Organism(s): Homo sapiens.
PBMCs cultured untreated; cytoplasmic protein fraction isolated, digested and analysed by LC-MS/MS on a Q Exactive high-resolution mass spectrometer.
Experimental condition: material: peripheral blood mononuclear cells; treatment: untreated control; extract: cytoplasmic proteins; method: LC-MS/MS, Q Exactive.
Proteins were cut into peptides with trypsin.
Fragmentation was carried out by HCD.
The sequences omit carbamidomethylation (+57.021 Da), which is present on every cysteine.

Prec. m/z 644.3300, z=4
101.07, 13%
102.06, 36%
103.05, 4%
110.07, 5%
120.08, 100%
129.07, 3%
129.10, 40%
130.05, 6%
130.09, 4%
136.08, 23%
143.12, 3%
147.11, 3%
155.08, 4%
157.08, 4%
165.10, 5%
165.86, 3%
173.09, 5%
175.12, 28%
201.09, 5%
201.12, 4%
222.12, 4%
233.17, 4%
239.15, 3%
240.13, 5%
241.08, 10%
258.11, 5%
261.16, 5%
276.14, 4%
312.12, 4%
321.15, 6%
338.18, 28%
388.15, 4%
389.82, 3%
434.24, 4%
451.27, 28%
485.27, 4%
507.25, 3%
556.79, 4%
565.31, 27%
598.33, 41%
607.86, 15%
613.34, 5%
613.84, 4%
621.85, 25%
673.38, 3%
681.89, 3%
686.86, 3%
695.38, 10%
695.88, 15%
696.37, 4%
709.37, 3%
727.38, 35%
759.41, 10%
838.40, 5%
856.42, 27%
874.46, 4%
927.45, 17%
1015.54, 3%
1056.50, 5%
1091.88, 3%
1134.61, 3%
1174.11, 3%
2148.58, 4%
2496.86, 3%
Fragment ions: y(1) +R 175.12, y(2) +Y 338.18, y(3) +L 451.27, y(4) +F 598.33, y(5) +E 727.38, y(6) +E 856.42, y(7) +A 927.45, y(8) +E 1056.50, b(4) 485.27, b(9)²⁺ 565.31, b(10)²⁺ +L 621.85, b(11)²⁺ +F 695.38, b(12)²⁺ +Q 759.41, y(2)-NH3 321.15, y(3)-NH3 434.24, y(5)-H2O 709.37, y(6)-H2O 838.40, b(2)-H2O 239.15, b(2)-NH3 240.13, b(9)-NH3²⁺ 556.79, b(10)-NH3²⁺ 613.34, b(11)-NH3²⁺ 686.86, int EA-CO 173.09, int EA 201.09, int LF-CO 233.17, int QE 258.11, int LF 261.16, int FQ 276.14, Imm-Q 101.07, Imm-E 102.06, Imm-F 120.08, Imm-Y 136.08, b(11)²⁺ M+1 695.88
Peptide: KQVEVFRQNLFQEAEEFLYR isolated at M+1
Estimated confidence: toss-up, 60%
Competing matches: KQVEVFRQNLFQ[Deamidated]EAEEFLYR [long shot, 30%]
Source protein: Proteasome activator complex subunit 2 (PSME2, Q9UL46); Residues: 15-34; Protein's organism: Homo sapiens; Measured neutral mass: 2573.291 Da (M+1 peak)